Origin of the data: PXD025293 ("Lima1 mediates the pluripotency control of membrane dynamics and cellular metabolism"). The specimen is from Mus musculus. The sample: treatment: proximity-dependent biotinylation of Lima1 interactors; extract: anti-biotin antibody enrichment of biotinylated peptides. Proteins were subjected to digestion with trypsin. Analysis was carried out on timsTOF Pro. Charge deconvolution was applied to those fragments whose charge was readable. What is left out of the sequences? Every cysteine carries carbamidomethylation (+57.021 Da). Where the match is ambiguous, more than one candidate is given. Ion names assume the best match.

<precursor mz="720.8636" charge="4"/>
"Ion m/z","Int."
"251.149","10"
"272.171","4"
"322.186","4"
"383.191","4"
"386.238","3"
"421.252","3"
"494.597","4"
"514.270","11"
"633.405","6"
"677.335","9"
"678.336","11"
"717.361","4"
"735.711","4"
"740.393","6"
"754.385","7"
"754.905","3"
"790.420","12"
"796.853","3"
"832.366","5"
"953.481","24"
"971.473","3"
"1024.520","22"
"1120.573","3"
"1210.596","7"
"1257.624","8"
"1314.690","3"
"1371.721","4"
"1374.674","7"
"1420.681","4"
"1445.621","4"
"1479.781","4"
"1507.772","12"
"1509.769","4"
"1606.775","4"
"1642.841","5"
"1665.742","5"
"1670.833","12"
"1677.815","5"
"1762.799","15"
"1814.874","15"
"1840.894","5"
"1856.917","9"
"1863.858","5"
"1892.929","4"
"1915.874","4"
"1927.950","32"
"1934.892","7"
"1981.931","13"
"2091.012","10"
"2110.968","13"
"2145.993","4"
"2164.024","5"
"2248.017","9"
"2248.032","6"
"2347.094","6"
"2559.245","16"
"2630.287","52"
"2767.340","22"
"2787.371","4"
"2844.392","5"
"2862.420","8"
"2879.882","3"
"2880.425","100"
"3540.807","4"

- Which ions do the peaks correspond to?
  - 251.149: b2
- 272.171: y2
- 322.186: b3
- 421.252: b4
- 514.270: y4
- 633.405: b6
- 677.335: y5
- 754.385: b15^2
- 790.420: y6
- 953.481: y7
- 1024.520: y8
- 1210.596: y9
- 1479.781: a15
- 1507.772: b15
- 1642.841: a16
- 1670.833: b16
- 1856.917: b17
- 1927.950: b18
- 1981.931: y17
- 2091.012: b19
- 2110.968: y18
- 2248.032: y19
- 2347.094: y20
- 2559.245: y22
- 2630.287: y23
- 2767.340: y24
- 2880.425: precursor

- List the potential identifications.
  LHAVLVHEGQASAGHYWAYIYNQPR (confident, 99%)

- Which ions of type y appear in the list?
  y2, y4, y5, y6, y7, y8, y9, y17, y18, y19, y20, y22, y23 and y24.

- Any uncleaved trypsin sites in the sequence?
  None present.